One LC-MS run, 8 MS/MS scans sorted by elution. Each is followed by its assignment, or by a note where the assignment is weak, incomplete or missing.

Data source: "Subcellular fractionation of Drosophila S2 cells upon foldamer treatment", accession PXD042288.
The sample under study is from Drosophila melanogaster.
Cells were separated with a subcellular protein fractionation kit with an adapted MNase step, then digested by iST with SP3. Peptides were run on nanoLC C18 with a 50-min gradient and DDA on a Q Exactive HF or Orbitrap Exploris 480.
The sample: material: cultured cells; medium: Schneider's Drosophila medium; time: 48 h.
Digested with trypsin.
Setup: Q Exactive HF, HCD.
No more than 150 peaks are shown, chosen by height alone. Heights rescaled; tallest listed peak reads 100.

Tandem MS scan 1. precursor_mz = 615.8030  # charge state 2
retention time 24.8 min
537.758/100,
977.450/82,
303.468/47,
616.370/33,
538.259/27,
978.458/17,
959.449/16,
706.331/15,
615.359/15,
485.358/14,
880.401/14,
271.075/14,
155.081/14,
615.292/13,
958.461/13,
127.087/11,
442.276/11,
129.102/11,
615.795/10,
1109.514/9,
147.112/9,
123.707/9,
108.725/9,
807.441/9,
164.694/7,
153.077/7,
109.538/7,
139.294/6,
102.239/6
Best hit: VGPPSSATDNASK
Confidence in the match: 90%
What each peak is:
- 127.087: int GP-CO
- 129.102: a2
- 147.112: y1
- 155.081: int GP
- 537.758: y11²⁺
- 538.259: y11²⁺ isotope
- 615.795: prec²⁺
- 706.331: y7
- 880.401: y9
- 959.449: y10-H2O
- 977.450: y10
- 978.458: y10 isotope

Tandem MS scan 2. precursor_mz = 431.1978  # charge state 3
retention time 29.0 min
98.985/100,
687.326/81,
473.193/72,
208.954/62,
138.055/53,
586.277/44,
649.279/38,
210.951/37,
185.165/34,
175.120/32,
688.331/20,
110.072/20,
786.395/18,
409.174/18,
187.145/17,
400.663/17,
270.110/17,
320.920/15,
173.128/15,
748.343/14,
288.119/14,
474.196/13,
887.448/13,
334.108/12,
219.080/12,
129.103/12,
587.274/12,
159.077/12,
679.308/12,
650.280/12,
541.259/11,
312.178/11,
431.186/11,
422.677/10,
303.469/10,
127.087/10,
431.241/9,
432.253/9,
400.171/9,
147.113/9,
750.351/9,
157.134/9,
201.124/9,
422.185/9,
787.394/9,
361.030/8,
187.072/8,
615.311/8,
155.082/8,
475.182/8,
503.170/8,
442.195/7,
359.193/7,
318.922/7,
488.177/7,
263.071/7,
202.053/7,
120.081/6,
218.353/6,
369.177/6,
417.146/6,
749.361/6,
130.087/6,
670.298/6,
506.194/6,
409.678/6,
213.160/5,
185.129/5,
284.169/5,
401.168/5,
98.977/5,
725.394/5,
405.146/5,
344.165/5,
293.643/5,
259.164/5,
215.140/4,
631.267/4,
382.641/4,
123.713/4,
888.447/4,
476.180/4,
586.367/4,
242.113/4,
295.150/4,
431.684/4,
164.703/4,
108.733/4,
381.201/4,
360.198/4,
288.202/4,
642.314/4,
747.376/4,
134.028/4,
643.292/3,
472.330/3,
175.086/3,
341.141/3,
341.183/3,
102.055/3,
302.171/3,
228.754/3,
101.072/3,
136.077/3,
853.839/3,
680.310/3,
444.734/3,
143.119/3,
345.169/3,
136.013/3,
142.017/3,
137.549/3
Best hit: AM[+15.9949]DATVTIC[+58.0055]HR
Confidence in the match: 90%
What each peak is:
- 110.072: imm H
- 155.082: b2-CH4SO
- 175.120: y1
- 219.080: b2
- 270.110: b3-CH4SO
- 288.119: int DAT
- 293.643: y4²⁺
- 295.150: y2-NH3
- 302.171: int TVT
- 312.178: y2
- 334.108: b3
- 344.165: y5²⁺
- 405.146: b4
- 442.195: b5-CH4SO
- 473.193: y3
- 474.196: y3 isotope
- 488.177: b5-H2O
- 506.194: b5
- 586.277: y4
- 642.314: b7-CH4SO
- 670.298: y5-NH3
- 687.326: y5
- 688.331: y5 isotope
- 786.395: y6
- 787.394: y6 isotope
- 887.448: y7
- 888.447: y7 isotope

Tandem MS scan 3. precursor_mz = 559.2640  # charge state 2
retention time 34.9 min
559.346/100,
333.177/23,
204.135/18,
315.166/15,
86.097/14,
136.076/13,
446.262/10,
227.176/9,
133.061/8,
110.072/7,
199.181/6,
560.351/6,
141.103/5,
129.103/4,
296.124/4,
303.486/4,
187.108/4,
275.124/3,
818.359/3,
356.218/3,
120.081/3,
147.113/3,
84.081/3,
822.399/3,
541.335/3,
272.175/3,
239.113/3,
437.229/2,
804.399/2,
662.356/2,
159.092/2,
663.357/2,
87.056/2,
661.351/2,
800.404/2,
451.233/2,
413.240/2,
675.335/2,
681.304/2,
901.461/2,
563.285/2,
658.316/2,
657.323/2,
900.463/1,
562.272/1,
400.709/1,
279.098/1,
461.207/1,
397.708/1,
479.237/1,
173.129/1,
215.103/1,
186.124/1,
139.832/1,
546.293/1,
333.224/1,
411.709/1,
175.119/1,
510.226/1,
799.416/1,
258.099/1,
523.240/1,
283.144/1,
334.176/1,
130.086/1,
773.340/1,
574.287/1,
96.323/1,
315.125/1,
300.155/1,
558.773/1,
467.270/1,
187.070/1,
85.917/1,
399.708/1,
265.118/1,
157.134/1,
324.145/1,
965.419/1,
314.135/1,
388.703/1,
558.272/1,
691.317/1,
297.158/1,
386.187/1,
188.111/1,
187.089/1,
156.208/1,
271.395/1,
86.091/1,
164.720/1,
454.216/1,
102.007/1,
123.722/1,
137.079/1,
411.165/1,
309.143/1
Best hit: no confident match

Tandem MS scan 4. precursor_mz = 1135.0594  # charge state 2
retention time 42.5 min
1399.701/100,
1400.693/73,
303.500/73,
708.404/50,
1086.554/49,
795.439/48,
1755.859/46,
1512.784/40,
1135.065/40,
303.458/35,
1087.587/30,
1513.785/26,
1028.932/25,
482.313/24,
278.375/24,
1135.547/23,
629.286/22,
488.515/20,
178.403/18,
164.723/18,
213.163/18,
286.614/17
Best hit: IDEGVDQLGQQYQSPEHVVK
Confidence in the match: 90%
What each peak is:
- 482.313: y4
- 629.286: b6
- 708.404: y6
- 795.439: y7
- 1086.554: y9
- 1135.065: prec²⁺
- 1399.701: y12
- 1400.693: y12 isotope
- 1512.784: y13
- 1513.785: y13 isotope
- 1755.859: y15

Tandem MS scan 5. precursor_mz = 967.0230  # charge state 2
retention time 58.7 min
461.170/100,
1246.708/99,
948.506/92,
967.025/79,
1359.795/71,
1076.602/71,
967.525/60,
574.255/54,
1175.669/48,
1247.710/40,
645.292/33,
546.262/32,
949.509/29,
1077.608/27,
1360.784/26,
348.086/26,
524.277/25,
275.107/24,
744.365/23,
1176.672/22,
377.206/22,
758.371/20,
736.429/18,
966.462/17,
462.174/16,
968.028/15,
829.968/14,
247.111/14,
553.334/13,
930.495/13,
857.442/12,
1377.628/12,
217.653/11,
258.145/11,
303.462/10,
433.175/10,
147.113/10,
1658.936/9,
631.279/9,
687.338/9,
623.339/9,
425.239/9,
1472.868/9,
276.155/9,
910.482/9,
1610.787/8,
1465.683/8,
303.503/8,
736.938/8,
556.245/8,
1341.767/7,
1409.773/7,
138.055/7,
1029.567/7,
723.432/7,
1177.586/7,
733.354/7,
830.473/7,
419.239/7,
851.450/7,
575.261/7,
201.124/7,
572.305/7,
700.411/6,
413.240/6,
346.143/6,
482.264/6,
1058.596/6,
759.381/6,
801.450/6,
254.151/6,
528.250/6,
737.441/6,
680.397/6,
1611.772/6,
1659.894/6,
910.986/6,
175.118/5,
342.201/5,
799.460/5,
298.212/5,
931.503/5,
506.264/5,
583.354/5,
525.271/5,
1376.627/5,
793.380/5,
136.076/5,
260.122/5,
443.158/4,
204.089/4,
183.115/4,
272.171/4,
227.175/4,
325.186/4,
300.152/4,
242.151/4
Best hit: IC[+58.0055]ADIIAVKPDLVFTEK
Confidence in the match: 90%
What each peak is:
- 147.113: y1
- 227.175: int II
- 247.111: a2
- 258.145: y2-H2O
- 275.107: b2
- 276.155: y2
- 298.212: int IIA
- 342.201: int DII
- 346.143: b3
- 348.086: int C[+58.0055]AD
- 377.206: y3
- 413.240: int ADII
- 425.239: int PDLV
- 433.175: a4
- 443.158: b4-H2O
- 461.170: b4
- 462.174: b4 isotope
- 506.264: y4-H2O
- 524.277: y4
- 546.262: a5
- 556.245: b5-H2O
- 572.305: int PDLVF
- 574.255: b5
- 575.261: b5 isotope
- 623.339: y5
- 680.397: y12²⁺
- 687.338: b6
- 736.429: y6
- 758.371: b7
- 829.968: y15²⁺
- 830.473: y15²⁺ isotope
- 851.450: y7
- 857.442: b8
- 910.482: y16²⁺
- 910.986: y16²⁺ isotope
- 930.495: y8-H2O
- 931.503: y8-H2O isotope
- 948.506: y8
- 949.509: y8 isotope
- 967.025: prec²⁺
- 967.525: prec²⁺ isotope
- 968.028: prec²⁺ 2nd isotope
- 1058.596: y9-H2O
- 1076.602: y9
- 1077.608: y9 isotope
- 1175.669: y10
- 1176.672: y10 isotope
- 1246.708: y11
- 1247.710: y11 isotope
- 1341.767: y12-H2O
- 1359.795: y12
- 1409.773: b13
- 1472.868: y13
- 1658.936: y15

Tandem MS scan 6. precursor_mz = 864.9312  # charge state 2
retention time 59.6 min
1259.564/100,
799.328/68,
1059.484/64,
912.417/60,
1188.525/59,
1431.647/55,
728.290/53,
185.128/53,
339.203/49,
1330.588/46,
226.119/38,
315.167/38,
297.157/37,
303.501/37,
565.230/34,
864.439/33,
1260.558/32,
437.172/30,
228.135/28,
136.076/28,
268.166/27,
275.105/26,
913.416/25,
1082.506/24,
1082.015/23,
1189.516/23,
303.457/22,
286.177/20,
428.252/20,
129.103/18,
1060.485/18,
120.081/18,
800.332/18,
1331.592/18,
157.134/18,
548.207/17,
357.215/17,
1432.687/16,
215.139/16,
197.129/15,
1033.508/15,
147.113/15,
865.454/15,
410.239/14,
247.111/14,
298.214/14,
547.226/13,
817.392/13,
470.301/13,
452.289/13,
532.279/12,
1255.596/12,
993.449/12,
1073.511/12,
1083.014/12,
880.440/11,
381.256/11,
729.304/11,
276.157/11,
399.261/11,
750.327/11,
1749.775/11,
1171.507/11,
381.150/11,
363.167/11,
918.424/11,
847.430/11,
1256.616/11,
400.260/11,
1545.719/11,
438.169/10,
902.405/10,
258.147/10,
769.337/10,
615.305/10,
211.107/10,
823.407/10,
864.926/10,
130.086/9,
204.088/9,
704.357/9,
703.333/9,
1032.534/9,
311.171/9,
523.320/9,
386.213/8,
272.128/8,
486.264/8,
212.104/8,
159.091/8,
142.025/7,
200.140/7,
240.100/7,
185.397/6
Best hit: LALTAAEFLAYQC[+58.0055]EK
Confidence in the match: 90%
What each peak is:
- 120.081: imm F
- 129.103: y1-H2O
- 130.086: y1-NH3
- 136.076: imm Y
- 147.113: y1
- 157.134: a2
- 185.128: b2
- 197.129: int LT-H2O
- 215.139: int LT
- 258.147: y2-H2O
- 268.166: int ALT-H2O
- 276.157: y2
- 286.177: int ALT
- 298.214: b3
- 357.215: int ALTA
- 363.167: int AYQ
- 381.256: b4-H2O
- 399.261: b4
- 437.172: y3
- 452.289: b5-H2O
- 470.301: b5
- 523.320: b6-H2O
- 547.226: y4-H2O
- 548.207: y4-NH3
- 565.230: y4
- 728.290: y5
- 799.328: y6
- 800.332: y6 isotope
- 864.926: prec²⁺
- 912.417: y7
- 913.416: y7 isotope
- 1059.484: y8
- 1060.485: y8 isotope
- 1171.507: y9-NH3
- 1188.525: y9
- 1259.564: y10
- 1260.558: y10 isotope
- 1330.588: y11
- 1331.592: y11 isotope
- 1431.647: y12

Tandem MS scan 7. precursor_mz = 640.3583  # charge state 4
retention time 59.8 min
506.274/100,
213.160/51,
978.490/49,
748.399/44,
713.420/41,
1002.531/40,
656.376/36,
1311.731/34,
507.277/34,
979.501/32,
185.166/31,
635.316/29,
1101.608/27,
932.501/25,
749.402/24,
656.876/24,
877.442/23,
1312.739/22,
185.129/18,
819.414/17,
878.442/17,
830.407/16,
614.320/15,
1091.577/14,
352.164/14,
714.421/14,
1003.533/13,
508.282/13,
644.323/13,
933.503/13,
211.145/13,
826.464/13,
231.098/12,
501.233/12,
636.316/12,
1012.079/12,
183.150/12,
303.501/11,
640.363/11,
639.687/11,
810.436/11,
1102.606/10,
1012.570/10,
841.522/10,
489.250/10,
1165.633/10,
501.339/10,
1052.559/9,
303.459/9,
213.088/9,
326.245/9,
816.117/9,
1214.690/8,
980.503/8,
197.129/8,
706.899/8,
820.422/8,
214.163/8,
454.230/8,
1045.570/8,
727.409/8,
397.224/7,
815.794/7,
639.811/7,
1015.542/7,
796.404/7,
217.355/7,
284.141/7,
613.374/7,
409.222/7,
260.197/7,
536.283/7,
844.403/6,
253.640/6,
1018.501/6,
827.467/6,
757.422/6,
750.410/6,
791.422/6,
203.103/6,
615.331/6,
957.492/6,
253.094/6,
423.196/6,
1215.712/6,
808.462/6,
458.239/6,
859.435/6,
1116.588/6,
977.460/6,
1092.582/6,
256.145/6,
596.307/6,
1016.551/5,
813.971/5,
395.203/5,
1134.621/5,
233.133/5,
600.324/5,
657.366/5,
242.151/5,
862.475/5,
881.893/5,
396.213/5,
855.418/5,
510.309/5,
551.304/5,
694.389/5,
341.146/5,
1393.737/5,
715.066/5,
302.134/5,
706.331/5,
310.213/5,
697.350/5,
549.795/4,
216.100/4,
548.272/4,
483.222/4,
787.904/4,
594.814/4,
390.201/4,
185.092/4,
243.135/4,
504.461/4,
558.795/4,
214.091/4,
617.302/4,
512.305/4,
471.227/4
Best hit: LAVDHPWLLTTPLVC[+58.0055]KPDQLIK
Confidence in the match: 90%
What each peak is:
- 185.129: b2
- 260.197: y2
- 310.213: int PLV
- 341.146: int PDQ
- 352.164: int VDH
- 397.224: int PWL
- 423.196: int AVDH
- 454.230: int PDQL
- 471.227: int PLVC[+58.0055]
- 501.339: y4
- 510.309: int PWLL
- 536.283: b5
- 551.304: y9²⁺
- 615.331: b6-H2O
- 640.363: prec⁴⁺
- 656.376: y11²⁺
- 656.876: y11²⁺ isotope
- 706.899: y12²⁺
- 713.420: y6
- 714.421: y6 isotope
- 748.399: y13-H2O²⁺
- 757.422: y13²⁺
- 791.422: a7
- 813.971: y14²⁺
- 815.794: y21³⁺
- 819.414: b7
- 820.422: b7 isotope
- 841.522: y7
- 932.501: b8
- 933.503: b8 isotope
- 1002.531: y8
- 1003.533: y8 isotope
- 1012.079: y17²⁺
- 1045.570: b9
- 1101.608: y9
- 1102.606: y9 isotope
- 1214.690: y10
- 1311.731: y11
- 1312.739: y11 isotope
Probably co-isolated: LVLPTSSQITELEPSFR (3+), giving b2 213.160, b3 326.245, y3 409.222, y4 506.274, y5 635.316, b8 826.464, y7 877.442, y8 978.490, y9 1091.577

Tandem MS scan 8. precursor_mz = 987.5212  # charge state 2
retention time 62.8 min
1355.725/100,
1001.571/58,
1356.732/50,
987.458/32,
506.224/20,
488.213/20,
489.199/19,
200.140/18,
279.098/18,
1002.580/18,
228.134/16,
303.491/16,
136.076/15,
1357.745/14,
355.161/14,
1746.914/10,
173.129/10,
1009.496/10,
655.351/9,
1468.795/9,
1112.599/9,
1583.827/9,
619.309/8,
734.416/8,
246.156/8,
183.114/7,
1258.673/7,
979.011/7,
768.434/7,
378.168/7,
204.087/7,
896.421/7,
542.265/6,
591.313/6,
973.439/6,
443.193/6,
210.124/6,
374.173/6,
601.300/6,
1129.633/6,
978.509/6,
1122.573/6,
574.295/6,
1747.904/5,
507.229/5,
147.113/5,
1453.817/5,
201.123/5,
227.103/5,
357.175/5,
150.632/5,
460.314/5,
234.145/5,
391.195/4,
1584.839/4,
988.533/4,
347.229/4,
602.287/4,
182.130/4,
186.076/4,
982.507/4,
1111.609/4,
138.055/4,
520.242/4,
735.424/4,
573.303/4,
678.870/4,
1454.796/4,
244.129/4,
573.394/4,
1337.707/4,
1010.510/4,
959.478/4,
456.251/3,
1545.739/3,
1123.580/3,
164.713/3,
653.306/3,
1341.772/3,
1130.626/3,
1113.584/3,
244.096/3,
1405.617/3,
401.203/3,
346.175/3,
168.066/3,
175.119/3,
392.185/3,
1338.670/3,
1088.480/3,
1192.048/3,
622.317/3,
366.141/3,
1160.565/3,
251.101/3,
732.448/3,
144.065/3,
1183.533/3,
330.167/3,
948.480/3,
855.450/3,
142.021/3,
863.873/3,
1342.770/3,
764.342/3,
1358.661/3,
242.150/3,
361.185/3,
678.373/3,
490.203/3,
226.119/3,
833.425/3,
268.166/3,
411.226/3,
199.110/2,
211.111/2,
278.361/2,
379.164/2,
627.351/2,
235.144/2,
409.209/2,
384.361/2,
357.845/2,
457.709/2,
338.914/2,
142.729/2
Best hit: QVYDLPEQPGLC[+58.0055]LLLSK
Confidence in the match: 90%
What each peak is:
- 136.076: imm Y
- 147.113: y1
- 173.129: int LS-CO
- 183.114: int LS-H2O
- 199.110: int PE-CO
- 200.140: a2
- 201.123: int LS
- 210.124: b2-H2O
- 211.111: b2-NH3
- 226.119: int QP
- 227.103: int PE
- 228.134: b2
- 234.145: y2
- 251.101: int YD-CO
- 268.166: int PGL
- 279.098: int YD
- 347.229: y3
- 355.161: int PEQ
- 374.173: b3-NH3
- 378.168: int VYD
- 391.195: b3
- 392.185: int YDL
- 460.314: y4
- 488.213: b4-H2O
- 489.199: b4-NH3
- 490.203: b4-NH3 isotope
- 506.224: b4
- 507.229: b4 isotope
- 542.265: int PGLC[+58.0055]L
- 573.394: y5
- 591.313: a5
- 601.300: b5-H2O
- 602.287: b5-NH3
- 619.309: b5
- 622.317: int PEQPGL
- 655.351: int PGLC[+58.0055]LL
- 678.373: y12²⁺
- 678.870: y12²⁺ isotope
- 734.416: y6
- 735.424: y6 isotope
- 978.509: prec-H2O²⁺
- 979.011: prec-H2O²⁺ isotope
- 1001.571: y9
- 1002.580: y9 isotope
- 1111.609: y10-H2O
- 1112.599: y10-NH3
- 1129.633: y10
- 1130.626: y10 isotope
- 1258.673: y11
- 1337.707: y12-H2O
- 1355.725: y12
- 1356.732: y12 isotope
- 1357.745: y12 2nd isotope
- 1468.795: y13
- 1583.827: y14
- 1584.839: y14 isotope
- 1746.914: y15
- 1747.904: y15 isotope